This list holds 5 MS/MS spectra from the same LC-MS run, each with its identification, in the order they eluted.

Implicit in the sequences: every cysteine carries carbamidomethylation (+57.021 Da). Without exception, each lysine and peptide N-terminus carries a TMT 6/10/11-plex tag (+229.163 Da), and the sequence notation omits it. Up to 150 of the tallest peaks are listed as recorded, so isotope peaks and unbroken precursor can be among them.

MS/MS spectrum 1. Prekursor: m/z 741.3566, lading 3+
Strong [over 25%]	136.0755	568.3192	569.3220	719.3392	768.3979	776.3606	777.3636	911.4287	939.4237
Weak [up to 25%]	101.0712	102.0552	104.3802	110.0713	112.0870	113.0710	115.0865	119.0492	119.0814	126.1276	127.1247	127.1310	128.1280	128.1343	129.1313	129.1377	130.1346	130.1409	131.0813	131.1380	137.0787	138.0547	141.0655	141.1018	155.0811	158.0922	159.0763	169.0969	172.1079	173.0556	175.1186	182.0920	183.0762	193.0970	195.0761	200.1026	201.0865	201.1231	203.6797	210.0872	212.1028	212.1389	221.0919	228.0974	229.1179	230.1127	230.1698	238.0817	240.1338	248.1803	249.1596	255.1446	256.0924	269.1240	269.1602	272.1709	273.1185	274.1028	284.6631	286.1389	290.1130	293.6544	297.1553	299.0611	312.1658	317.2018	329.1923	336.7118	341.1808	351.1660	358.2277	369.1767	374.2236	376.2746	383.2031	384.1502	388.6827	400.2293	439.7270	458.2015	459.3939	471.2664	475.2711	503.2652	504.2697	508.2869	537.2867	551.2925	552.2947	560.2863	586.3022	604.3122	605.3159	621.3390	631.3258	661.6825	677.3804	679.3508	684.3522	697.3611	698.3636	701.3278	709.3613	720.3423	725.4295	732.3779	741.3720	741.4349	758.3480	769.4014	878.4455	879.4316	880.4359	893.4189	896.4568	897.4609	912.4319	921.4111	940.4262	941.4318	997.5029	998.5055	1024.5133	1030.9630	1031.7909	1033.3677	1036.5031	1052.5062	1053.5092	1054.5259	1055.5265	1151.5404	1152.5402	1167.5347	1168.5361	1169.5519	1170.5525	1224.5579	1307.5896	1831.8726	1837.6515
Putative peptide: SGETN[Deamidated]GYLDGTQAEPAAGPR selected as M+1
Certainty: 90%
Matched intensity: 85% | Bonds covered: 19 of 19 | Protein: Neutral amino acid transporter A (Slc1a4, O35874) | Species: Mus musculus
Fragment annotation: 101.07 is imm(Q), 102.06 is imm(E), 112.09 is imm(R-17), 126.13 is tag reporter, 127.12 is tag reporter, 127.13 is tag reporter, 128.13 is tag reporter, 128.13 is tag reporter, 129.13 is tag reporter, 129.14 is tag reporter, 130.13 is tag reporter, 130.14 is tag reporter, 131.08 is GT-28 internal, 131.14 is tag reporter, 136.08 is imm(Y), 137.08 is imm(Y)+i, 141.07 is GT-18 internal, 141.10 is PA-28 internal, 155.08 is GP internal, 158.09 is y1-17, 159.08 is GT internal, 169.10 is PA internal, 172.11 is QA-28 internal, 173.06 is N[Deamidated]G internal, 175.12 is y1, 183.08 is AE-18 internal, 193.10 is GY-28 internal, 200.10 is QA internal, 201.09 is AE internal, 201.12 is LD-28 internal, 212.10 is TQ-18 internal, 221.09 is GY internal, 229.12 is LD internal, 230.11 is TQ internal, 230.17 is whole tag, 240.13 is PAA internal, 255.14 is y2-17, 256.09 is TN[Deamidated]G-18 internal, 272.17 is y2, 274.10 is TN[Deamidated]G internal, 284.66 is y6^2, 286.14 is LDG internal, 297.16 is PAAG internal, 312.17 is y3-17, 317.20 is b1, 329.19 is y3, 369.18 is AEPA internal, 374.22 is b2, 383.20 is y4-17, 400.23 is y4, 439.73 is y9-18^2, 471.27 is y5, 475.27 is a3, 503.27 is b3, 504.27 is b3+i, 551.29 is y6-17, 552.29 is y6-17+i, 568.32 is y6, 569.32 is y6+i, 586.30 is b4-18, 604.31 is b4, 605.32 is b4+i, 679.35 is y7-18, 697.36 is y7, 698.36 is y7+i, 701.33 is b5-18, 719.34 is b5, 720.34 is b5+i, 758.35 is b6-18, 768.40 is y8, 769.40 is y8+i, 776.36 is b6, 777.36 is b6+i, 878.45 is y9-18, 879.43 is y9-17, 880.44 is y9-17+i, 896.46 is y9, 897.46 is y9+i, 911.43 is a7, 912.43 is a7+i, 921.41 is b7-18, 939.42 is b7, 940.43 is b7+i, 941.43 is b7+2i, 997.50 is y10, 998.51 is y10+i, 1024.51 is a8, 1052.51 is b8, 1053.51 is b8+i, 1054.53 is y11, 1055.53 is y11+i, 1151.54 is y12-18, 1152.54 is y12-18+i, 1167.53 is b9, 1168.54 is b9+i, 1169.55 is y12, 1170.55 is y12+i, 1224.56 is b10, 1307.59 is b11-18

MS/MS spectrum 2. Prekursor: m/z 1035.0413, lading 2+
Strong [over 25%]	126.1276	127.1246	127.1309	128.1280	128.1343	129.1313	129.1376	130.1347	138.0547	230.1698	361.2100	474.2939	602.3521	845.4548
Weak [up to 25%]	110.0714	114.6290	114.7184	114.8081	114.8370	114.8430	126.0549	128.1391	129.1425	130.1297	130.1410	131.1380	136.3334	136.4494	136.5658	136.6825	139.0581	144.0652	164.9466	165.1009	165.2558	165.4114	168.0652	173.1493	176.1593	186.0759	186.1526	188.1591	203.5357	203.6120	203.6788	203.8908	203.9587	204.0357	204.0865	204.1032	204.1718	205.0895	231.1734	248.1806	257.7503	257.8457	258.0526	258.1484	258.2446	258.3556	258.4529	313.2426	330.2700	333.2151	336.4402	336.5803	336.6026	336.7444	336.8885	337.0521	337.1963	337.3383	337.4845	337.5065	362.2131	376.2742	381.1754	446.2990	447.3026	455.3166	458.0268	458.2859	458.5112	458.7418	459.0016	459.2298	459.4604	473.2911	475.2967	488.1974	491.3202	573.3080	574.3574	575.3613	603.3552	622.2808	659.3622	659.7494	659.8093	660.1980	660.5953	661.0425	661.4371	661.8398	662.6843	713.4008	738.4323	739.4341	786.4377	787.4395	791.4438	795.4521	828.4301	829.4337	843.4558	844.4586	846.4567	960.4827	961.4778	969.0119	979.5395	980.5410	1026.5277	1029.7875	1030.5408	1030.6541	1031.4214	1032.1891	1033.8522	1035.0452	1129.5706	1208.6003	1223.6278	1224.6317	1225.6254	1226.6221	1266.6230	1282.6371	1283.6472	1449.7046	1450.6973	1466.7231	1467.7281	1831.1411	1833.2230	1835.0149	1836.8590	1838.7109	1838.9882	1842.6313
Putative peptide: MLQPSGPPADKPEEN selected as M+1
Certainty: 99%
Matched intensity: 67% | Bonds covered: 8 of 14 | Protein: Splicing factor 3B subunit 5 (Sf3b5, Q923D4) | Species: Mus musculus
Fragment annotation: 126.13 is tag reporter, 127.12 is tag reporter, 127.13 is tag reporter, 128.13 is tag reporter, 128.13 is tag reporter, 128.14 is tag reporter, 129.13 is tag reporter, 129.14 is tag reporter, 129.14 is tag reporter, 130.13 is tag reporter, 130.13 is tag reporter, 130.14 is tag reporter, 131.14 is tag reporter, 230.17 is whole tag, 231.17 is whole tag+i, 333.22 is a1, 361.21 is b1, 362.21 is b1+i, 381.18 is PPAD internal, 446.30 is a2, 447.30 is a2+i, 474.29 is b2, 475.30 is b2+i, 488.20 is y4, 574.36 is a3, 575.36 is a3+i, 602.35 is b3, 603.36 is b3+i, 713.40 is KPEE internal, 738.43 is PPADK internal, 739.43 is PPADK internal+i, 786.44 is b5, 787.44 is b5+i, 828.43 is y5-17, 829.43 is y5-17+i, 843.46 is b6, 844.46 is b6+i, 845.45 is y5, 846.46 is y5+i, 960.48 is y6, 961.48 is y6+i, 1208.60 is y9-17, 1223.63 is b10, 1224.63 is b10+i, 1225.63 is b10+2i, 1226.62 is b10+3i, 1282.64 is y10, 1283.65 is y10+i, 1449.70 is y12-17, 1450.70 is y12-17+i, 1466.72 is y12, 1467.73 is y12+i

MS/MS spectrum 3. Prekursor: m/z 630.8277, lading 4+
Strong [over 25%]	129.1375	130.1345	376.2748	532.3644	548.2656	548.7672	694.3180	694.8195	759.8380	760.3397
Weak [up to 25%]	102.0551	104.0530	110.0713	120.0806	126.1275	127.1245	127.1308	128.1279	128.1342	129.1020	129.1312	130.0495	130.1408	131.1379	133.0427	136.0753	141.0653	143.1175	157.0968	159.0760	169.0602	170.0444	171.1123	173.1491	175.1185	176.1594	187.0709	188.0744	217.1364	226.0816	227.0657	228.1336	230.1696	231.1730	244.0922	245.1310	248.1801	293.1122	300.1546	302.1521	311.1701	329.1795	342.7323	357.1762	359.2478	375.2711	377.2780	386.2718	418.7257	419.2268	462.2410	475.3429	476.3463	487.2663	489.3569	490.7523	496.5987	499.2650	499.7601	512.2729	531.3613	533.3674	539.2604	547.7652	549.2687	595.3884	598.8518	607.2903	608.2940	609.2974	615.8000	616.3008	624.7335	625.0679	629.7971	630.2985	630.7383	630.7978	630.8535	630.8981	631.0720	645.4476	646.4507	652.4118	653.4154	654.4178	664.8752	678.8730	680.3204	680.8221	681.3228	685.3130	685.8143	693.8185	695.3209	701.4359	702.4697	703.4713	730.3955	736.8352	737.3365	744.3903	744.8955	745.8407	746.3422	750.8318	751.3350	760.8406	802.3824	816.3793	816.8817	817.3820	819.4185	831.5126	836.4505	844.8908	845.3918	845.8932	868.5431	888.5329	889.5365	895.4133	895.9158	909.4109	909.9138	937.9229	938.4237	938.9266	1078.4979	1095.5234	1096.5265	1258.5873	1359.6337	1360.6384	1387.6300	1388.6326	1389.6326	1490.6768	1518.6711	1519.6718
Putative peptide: RTGYESGDYEMLGEGLGVK selected as M+1
Certainty: 99%
Matched intensity: 82% | Bonds covered: 15 of 18 | Protein: Dynactin subunit 2 (Dctn2, Q99KJ8) | Species: Mus musculus
Fragment annotation: 102.06 is imm(E), 104.05 is imm(M), 126.13 is tag reporter, 127.12 is tag reporter, 127.13 is tag reporter, 128.13 is tag reporter, 128.13 is tag reporter, 129.10 is GV-28 internal, 129.13 is tag reporter, 129.14 is tag reporter, 130.13 is tag reporter, 130.14 is tag reporter, 131.14 is tag reporter, 136.08 is imm(Y), 141.07 is TG-18 internal, 143.12 is LG-28 internal, 157.10 is GV internal, 159.08 is TG internal, 169.06 is GE-18 internal, 171.11 is LG internal, 187.07 is GE internal, 188.07 is GE internal+i, 217.14 is ML-28 internal, 226.08 is GEG-18 internal, 228.13 is GLG internal, 230.17 is whole tag, 231.17 is whole tag+i, 244.09 is GEG internal, 245.13 is ML internal, 293.11 is YE internal, 300.15 is LGE internal, 302.15 is MLG internal, 357.18 is LGEG internal, 359.25 is y1-17, 376.27 is y1, 377.28 is y1+i, 386.27 is b1, 418.73 is b5^2, 419.23 is b5^2+i, 462.24 is b6^2, 475.34 is y2, 476.35 is y2+i, 490.75 is b7^2, 532.36 is y3, 533.37 is y3+i, 539.26 is b8-18^2, 548.27 is b8^2, 548.77 is b8^2+i, 549.27 is b8^2+2i, 645.45 is y4, 646.45 is y4+i, 685.31 is b10-18^2, 685.81 is b10-18^2+i, 694.32 is b10^2, 694.82 is b10^2+i, 695.32 is b10^2+2i, 702.47 is y5, 703.47 is y5+i, 750.83 is b11-18^2, 751.34 is b11-18^2+i, 759.84 is b11^2, 760.34 is b11^2+i, 760.84 is b11^2+2i, 816.38 is b12^2, 816.88 is b12^2+i, 817.38 is b12^2+2i, 819.42 is b5-17, 831.51 is y6, 836.45 is b5, 844.89 is b13^2, 845.39 is b13^2+i, 845.89 is b13^2+2i, 888.53 is y7, 889.54 is y7+i, 909.41 is b14^2, 909.91 is b14^2+i, 937.92 is b15^2, 938.42 is b15^2+i, 938.93 is b15^2+2i, 1078.50 is b8-17, 1095.52 is b8, 1096.53 is b8+i, 1258.59 is b9, 1359.63 is a10, 1360.64 is a10+i, 1387.63 is b10, 1388.63 is b10+i, 1389.63 is b10+2i, 1490.68 is a11, 1518.67 is b11, 1519.67 is b11+i

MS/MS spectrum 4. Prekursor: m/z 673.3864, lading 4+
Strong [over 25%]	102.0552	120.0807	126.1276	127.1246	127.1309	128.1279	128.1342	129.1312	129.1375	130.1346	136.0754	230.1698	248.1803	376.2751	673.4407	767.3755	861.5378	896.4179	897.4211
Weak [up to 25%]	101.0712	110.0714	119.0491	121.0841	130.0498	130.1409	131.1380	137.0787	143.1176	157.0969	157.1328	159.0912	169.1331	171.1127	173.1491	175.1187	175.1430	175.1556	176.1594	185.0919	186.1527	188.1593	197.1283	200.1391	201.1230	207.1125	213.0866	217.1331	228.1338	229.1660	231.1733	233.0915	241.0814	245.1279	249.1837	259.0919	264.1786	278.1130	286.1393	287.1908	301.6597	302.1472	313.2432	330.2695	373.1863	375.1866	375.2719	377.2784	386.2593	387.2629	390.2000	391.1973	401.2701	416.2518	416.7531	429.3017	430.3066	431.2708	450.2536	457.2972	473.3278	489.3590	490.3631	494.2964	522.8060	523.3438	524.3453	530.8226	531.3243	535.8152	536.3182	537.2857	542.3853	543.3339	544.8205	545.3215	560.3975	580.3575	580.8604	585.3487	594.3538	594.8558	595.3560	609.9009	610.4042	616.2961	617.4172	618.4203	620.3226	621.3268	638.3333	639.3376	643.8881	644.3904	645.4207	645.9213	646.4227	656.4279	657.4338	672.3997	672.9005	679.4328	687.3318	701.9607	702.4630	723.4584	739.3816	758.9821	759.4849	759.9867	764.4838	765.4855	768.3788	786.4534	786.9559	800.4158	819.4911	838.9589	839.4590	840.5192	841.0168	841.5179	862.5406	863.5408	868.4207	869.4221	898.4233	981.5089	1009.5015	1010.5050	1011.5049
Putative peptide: GYSTEEIYNLAKPFGALK selected as M+2
Certainty: 99%
Matched intensity: 74% | Bonds covered: 17 of 17
Fragment annotation: 102.06 is imm(E), 120.08 is imm(F), 121.08 is imm(F)+i, 126.13 is tag reporter, 127.12 is tag reporter, 127.13 is tag reporter, 128.13 is tag reporter, 128.13 is tag reporter, 129.13 is tag reporter, 129.14 is tag reporter, 130.13 is tag reporter, 130.14 is tag reporter, 131.14 is tag reporter, 136.08 is imm(Y), 137.08 is imm(Y)+i, 200.14 is NL-28 internal, 217.13 is PF-28 internal, 228.13 is NL internal, 230.17 is whole tag, 231.17 is whole tag+i, 241.08 is EE-18 internal, 245.13 is PF internal, 259.09 is EE internal, 278.11 is YN internal, 287.19 is b1, 302.15 is PFG internal, 373.19 is PFGA internal, 376.28 is y1, 377.28 is y1+i, 391.20 is IYN internal, 429.30 is AK internal, 430.31 is AK internal+i, 431.27 is y6^2, 450.25 is b2, 489.36 is y2, 490.36 is y2+i, 537.29 is b3, 542.39 is y3-18, 560.40 is y3, 609.90 is y7^2, 610.40 is y7^2+i, 617.42 is y4, 618.42 is y4+i, 620.32 is b4-18, 621.33 is b4-18+i, 638.33 is b4, 639.34 is b4+i, 645.42 is y8^2, 645.92 is y8^2+i, 646.42 is y8^2+2i, 656.43 is NLAK internal, 657.43 is NLAK internal+i, 701.96 is y9^2, 702.46 is y9^2+i, 739.38 is a5, 758.98 is y10^2, 759.48 is y10^2+i, 759.99 is y10^2+2i, 764.48 is y5, 765.49 is y5+i, 767.38 is b5, 768.38 is b5+i, 840.52 is y11^2, 841.02 is y11^2+i, 841.52 is y11^2+2i, 861.54 is y6, 862.54 is y6+i, 863.54 is y6+2i, 868.42 is a6, 869.42 is a6+i, 896.42 is b6, 897.42 is b6+i, 898.42 is b6+2i, 981.51 is a7, 1009.50 is b7, 1010.51 is b7+i, 1011.50 is b7+2i

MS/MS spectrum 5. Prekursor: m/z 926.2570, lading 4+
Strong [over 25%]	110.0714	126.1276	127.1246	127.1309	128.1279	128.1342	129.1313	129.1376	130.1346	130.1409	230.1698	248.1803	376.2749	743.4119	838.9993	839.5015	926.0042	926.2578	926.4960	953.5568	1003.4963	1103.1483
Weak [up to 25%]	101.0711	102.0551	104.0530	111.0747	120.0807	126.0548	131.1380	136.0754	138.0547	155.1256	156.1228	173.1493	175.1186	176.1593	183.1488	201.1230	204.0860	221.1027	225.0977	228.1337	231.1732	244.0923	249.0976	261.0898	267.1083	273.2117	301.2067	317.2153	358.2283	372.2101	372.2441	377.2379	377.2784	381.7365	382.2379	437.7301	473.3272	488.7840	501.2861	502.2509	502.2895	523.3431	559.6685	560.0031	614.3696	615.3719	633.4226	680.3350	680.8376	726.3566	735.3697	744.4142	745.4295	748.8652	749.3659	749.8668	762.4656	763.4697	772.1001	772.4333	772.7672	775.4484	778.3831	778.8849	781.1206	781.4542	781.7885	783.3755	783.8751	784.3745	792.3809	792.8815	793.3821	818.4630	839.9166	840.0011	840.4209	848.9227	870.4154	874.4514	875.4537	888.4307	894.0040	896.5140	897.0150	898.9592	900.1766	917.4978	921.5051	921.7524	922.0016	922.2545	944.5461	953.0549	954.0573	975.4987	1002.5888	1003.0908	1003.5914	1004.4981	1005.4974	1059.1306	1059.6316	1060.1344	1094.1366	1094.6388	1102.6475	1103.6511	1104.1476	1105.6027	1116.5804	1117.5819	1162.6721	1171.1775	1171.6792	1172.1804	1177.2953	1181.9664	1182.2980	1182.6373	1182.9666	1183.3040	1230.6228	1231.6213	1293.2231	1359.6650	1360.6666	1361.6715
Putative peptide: AAELEMELNEHSLVIDTLKEVDETRK selected as M+2
Certainty: 99%
Matched intensity: 80% | Bonds covered: 21 of 25 | Protein: Prefoldin subunit 2 (Pfdn2, O70591) | Species: Mus musculus
Fragment annotation: 102.06 is imm(E), 104.05 is imm(M), 110.07 is imm(H), 111.07 is imm(H)+i, 126.13 is tag reporter, 127.12 is tag reporter, 127.13 is tag reporter, 128.13 is tag reporter, 128.13 is tag reporter, 129.13 is tag reporter, 129.14 is tag reporter, 130.13 is tag reporter, 130.14 is tag reporter, 131.14 is tag reporter, 201.12 is SL internal, 225.10 is HS internal, 228.13 is LN internal, 230.17 is whole tag, 231.17 is whole tag+i, 244.09 is NE internal, 249.10 is EH-18 internal, 261.09 is EM internal, 267.11 is EH internal, 273.21 is a1, 301.21 is b1, 317.22 is y3^2, 372.24 is b2, 376.27 is y1, 377.28 is y1+i, 381.74 is y4^2, 382.24 is y4^2+i, 488.78 is y6^2, 501.29 is b3, 502.29 is b3+i, 559.67 is y10^3, 560.00 is y10^3+i, 614.37 is b4, 615.37 is b4+i, 633.42 is y3, 743.41 is b5, 744.41 is b5+i, 748.87 is b11^2, 749.37 is b11^2+i, 749.87 is b11^2+2i, 762.47 is y4, 763.47 is y4+i, 781.12 is y16^3, 781.45 is y16^3+i, 781.79 is y16^3+2i, 783.38 is b12-18^2, 783.88 is b12-18^2+i, 784.37 is b12-18^2+2i, 792.38 is b12^2, 792.88 is b12^2+i, 793.38 is b12^2+2i, 839.00 is y10^2, 839.50 is y10^2+i, 839.92 is b13-18^2, 840.00 is y10^2+2i, 840.42 is b13-18^2+i, 848.92 is b13^2, 874.45 is b6, 875.45 is b6+i, 896.51 is y11^2, 897.02 is y11^2+i, 921.51 is prec-17^4, 921.75 is prec-17^4+i, 922.00 is prec-17^4+2i, 922.25 is prec-17^4+3i, 944.55 is y12-17^2, 953.05 is y12^2, 953.56 is y12^2+i, 954.06 is y12^2+2i, 975.50 is a7, 1002.59 is y13^2, 1003.09 is y13^2+i, 1003.50 is b7, 1003.59 is y13^2+2i, 1004.50 is b7+i, 1005.50 is b7+2i, 1059.13 is y14^2, 1059.63 is y14^2+i, 1060.13 is y14^2+2i, 1094.14 is y15-17^2, 1094.64 is y15-17^2+i, 1102.65 is y15^2, 1103.15 is y15^2+i, 1103.65 is y15^2+2i, 1104.15 is y15^2+3i, 1105.60 is y7, 1116.58 is b8, 1117.58 is b8+i, 1162.67 is y16-17^2, 1171.18 is y16^2, 1171.68 is y16^2+i, 1172.18 is y16^2+2i, 1230.62 is b9, 1231.62 is b9+i, 1359.67 is b10, 1360.67 is b10+i, 1361.67 is b10+2i

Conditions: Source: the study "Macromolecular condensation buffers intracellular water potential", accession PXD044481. Material from Mus musculus was analysed. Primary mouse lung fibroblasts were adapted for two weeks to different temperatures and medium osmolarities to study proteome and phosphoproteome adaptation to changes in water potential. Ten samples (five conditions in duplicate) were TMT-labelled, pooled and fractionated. Recorded for this sample: material: primary lung fibroblasts; tmt channels: control, hypoosmotic, hyperosmotic, low temperature, high temperature (duplicates) mixed in one run. Digestion of the proteins employed trypsin. Instrument: Q Exactive (fragmentation by HCD).